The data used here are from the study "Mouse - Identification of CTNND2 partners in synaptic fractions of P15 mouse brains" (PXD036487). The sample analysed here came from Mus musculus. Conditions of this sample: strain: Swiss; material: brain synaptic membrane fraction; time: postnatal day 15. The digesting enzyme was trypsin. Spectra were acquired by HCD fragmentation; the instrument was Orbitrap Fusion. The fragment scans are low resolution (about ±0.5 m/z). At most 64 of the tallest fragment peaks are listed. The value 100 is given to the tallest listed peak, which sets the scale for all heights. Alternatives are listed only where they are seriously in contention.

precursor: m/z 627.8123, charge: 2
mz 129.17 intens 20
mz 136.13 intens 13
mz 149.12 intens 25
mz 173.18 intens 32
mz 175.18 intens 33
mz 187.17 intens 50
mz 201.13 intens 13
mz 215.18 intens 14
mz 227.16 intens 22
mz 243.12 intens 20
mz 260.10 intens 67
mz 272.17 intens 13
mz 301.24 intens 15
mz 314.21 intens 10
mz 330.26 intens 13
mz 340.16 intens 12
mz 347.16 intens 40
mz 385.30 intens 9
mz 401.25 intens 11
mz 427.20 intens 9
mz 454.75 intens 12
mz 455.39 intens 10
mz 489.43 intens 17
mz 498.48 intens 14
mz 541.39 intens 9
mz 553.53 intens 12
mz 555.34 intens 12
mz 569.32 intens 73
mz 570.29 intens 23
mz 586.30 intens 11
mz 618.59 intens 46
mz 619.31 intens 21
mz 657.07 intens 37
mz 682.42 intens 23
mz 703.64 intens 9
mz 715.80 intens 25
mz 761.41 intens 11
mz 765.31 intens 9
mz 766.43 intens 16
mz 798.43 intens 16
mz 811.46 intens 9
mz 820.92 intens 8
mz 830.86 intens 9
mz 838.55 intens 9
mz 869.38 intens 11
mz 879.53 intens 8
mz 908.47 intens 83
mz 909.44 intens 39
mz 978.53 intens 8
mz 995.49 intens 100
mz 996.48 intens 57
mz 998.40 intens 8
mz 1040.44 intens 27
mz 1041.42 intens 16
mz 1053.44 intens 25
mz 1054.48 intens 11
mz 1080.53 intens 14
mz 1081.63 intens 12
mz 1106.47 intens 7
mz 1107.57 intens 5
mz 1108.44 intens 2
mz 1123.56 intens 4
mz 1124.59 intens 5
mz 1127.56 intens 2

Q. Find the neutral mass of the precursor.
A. Applying (m/z − 1.00728) × 2 yields 1253.610 Da.

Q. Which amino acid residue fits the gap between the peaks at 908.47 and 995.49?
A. A gap of 87.02 fits serine (S), residue mass 87.03.

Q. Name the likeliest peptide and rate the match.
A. MQSPELPAPER (near certain, 99%)

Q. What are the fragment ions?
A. 175.18 = y1 | 243.12 = b2-NH3 | 260.10 = b2 | 347.16 = b3 | 401.25 = y3 | 427.20 = b4-NH3 | 454.75 = y8(2+) | 498.48 = y9(2+) | 569.32 = y5 | 570.29 = y5 13C | 618.59 = precursor-H2O(2+) | 682.42 = y6 | 765.31 = b7-H2O | 766.43 = b7-NH3 | 811.46 = y7 | 908.47 = y8 | 909.44 = y8 13C | 978.53 = y9-NH3 | 995.49 = y9 | 996.48 = y9 13C | 1080.53 = b10 | 1106.47 = y10-NH3 | 1107.57 = y10-NH3 13C | 1123.56 = y10

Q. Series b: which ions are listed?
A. b2, b3 and b10.

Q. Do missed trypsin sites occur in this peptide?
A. Count: 0.